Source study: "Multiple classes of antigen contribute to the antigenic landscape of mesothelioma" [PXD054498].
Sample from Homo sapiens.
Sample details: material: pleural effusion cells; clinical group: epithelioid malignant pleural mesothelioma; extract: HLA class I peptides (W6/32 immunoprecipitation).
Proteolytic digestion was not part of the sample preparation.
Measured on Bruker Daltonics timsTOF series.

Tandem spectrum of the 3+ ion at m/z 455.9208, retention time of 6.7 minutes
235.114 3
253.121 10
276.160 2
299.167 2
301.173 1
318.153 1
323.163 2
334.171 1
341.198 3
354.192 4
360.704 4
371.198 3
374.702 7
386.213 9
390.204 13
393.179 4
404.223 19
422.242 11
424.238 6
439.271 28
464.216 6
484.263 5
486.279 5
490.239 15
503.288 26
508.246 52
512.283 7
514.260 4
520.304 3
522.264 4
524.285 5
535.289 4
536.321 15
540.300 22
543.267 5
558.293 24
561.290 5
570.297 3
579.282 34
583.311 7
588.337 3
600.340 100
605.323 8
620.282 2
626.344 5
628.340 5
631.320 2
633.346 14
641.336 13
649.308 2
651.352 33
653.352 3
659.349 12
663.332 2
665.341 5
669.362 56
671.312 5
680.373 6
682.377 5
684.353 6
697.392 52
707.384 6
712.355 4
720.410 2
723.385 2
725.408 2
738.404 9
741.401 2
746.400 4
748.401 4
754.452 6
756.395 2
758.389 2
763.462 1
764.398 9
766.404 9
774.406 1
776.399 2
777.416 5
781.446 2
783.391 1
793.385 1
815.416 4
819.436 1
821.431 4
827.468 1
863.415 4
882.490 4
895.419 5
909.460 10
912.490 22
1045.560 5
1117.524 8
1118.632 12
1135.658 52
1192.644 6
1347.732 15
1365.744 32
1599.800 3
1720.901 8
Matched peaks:
m/z 276.16: y2+
m/z 374.70: b7-H2O++
m/z 390.20: y3+
m/z 422.24: internal PPLN
m/z 439.27: internal PRGK
m/z 503.29: y4+
m/z 536.32: internal PRGKP
m/z 583.31: y5-NH3+
m/z 600.34: y5+
m/z 651.35: b6-H2O+
m/z 669.36: b6+
m/z 680.37: y6-NH3+
m/z 697.39: y6+
m/z 748.40: b7-H2O+
m/z 766.40: b7+
m/z 882.49: y8+
m/z 1118.63: y10-NH3+
m/z 1135.66: y10+
m/z 1365.74: p+
Top candidate: ETPRGKPPLNTR (99%)
Elemental formula: C58H100N20O18; Theoretical neutral mass: 1364.7524 Da; Mass error: -8.7 ppm; Cleavages seen: 7 of 11; From protein: Heme oxygenase 1 (HMOX1, P09601); Order not fixed by the main ion series: E1-T2, P3-R4, G5-K6, T11-R12
Likely co-fragmented peptide: FGKAPGTPH, 2+, precursor 456.24. Ions: b4+ 404.22, y5+ 508.25, b6+ 558.29, y6+ 579.28, b7+ 659.35, y7+ 707.38, b8+ 756.40, y8+ 764.40